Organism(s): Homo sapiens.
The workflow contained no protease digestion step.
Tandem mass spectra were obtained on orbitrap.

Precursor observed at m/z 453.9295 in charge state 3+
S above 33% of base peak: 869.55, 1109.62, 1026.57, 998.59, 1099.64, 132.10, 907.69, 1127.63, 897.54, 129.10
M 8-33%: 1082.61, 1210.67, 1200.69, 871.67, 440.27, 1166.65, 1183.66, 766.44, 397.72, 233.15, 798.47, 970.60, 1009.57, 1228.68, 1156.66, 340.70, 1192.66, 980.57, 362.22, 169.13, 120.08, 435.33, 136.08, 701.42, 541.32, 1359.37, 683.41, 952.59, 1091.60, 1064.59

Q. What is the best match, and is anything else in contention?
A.
- RPRKYPVETTL [secure, 99%]

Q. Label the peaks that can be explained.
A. y1 132.10; imm(Y) 136.08; y2 233.15; b7-H2O^2 440.27; b5-H2O 683.41; b5 701.42; b6 798.47; a7 869.55; b7 897.54; b8-NH3 1009.57; a9 1099.64; b9-H2O 1109.62; b9 1127.63; a10 1200.69; b10-H2O 1210.67; b10 1228.68